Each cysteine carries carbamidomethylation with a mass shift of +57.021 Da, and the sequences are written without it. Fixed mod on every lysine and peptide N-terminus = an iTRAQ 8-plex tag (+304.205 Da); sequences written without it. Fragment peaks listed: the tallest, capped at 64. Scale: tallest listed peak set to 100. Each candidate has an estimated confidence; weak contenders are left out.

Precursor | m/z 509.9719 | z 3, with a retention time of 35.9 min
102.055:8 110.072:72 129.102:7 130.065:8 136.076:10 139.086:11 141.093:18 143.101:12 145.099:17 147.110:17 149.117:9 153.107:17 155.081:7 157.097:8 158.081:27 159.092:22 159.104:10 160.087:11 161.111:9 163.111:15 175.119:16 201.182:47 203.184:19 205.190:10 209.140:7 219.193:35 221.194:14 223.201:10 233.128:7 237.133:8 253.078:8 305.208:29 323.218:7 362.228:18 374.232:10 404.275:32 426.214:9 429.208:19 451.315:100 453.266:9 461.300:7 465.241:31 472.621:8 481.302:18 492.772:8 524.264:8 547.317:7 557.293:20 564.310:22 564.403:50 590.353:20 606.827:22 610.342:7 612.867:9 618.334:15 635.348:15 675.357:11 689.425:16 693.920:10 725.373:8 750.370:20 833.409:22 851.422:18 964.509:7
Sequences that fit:
#1 CVADTLIK (secure)
Modifications: only the fixed ones
Monoisotopic mass: 1526.8952 Da
Error: -0.9 ppm
Backbone bonds with an ion: 7 of 7
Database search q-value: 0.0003
Taxon: Penaeus vannamei
Order not fixed by the main ion series: none
Peaks accounted for:
  451.315 y1
  564.403 y2
  465.241 b1
  564.310 b2
  833.409 b5-H2O
  750.370 b4
  851.422 b5
  635.348 b3
  964.509 b6

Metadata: Derived from Penaeus vannamei. The digest was prepared with trypsin. Source instrument: Q Exactive HF.